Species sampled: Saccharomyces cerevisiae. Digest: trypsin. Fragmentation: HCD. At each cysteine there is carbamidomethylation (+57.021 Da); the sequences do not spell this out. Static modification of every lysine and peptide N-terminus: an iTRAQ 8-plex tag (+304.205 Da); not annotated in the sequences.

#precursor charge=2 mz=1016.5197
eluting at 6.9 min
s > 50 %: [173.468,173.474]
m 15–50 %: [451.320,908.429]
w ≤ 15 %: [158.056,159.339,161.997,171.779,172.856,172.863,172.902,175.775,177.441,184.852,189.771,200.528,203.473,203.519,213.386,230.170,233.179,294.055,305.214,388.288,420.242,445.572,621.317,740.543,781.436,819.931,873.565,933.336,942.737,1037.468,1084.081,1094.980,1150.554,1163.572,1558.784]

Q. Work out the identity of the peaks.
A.
  451.320 y1+ +K
  781.436 y4+ +TND
  420.242 b1+ +D
  621.317 b3+ +NS
  908.429 b6+ +TAD
  1037.468 b7+ +E
  1150.554 b8+ +L
  305.214 cleaved tag

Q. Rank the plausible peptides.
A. DNSTADELTTNDK - 99%

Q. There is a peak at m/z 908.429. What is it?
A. The ion at m/z 908.429 is b6+, corresponding to the first 6 residues (DNSTAD), charge 1+.